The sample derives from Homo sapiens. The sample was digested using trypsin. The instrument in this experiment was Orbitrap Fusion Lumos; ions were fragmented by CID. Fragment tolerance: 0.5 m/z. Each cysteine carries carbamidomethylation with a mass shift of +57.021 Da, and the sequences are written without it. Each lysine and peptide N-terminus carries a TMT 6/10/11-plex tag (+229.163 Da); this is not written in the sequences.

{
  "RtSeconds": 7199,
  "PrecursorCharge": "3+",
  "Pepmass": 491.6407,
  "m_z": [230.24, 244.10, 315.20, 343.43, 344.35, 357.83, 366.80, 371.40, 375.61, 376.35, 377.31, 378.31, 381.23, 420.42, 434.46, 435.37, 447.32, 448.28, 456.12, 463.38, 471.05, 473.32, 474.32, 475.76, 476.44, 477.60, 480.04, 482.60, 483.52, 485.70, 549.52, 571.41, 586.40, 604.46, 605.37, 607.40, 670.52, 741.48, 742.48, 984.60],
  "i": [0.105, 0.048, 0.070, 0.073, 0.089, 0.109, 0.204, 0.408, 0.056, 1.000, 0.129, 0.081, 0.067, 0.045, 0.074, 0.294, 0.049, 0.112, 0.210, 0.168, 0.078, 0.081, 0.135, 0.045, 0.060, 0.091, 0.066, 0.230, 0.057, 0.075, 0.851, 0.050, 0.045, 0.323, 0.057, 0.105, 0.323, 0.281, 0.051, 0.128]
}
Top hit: ILDVAQDLK
ID confidence: 0.99
Chemical formula: C61[13C]8H119N13[15N]2O19
Precursor error: -0.9 ppm
Taxon: Homo sapiens
Observed mass: 1471.900 Da
Residues whose order the peaks leave open: L2-D3
Matched peaks: 376.35 [y1+] | 604.46 [y3+] | 366.80 [y4++] | 343.43 [b1+] | 571.41 [b3+] | 670.52 [b4+] | 741.48 [b5+] | 371.40 [b5++] | 435.37 [b6++] | 984.60 [b7+] | 549.52 [b8++] | 586.40 [y3-H2O+] | 357.83 [y4-H2O++] | 485.70 [prec-H2O+++] | 377.31 [y1+ iso1] | 605.37 [y3+ iso1] | 742.48 [b5+ iso1]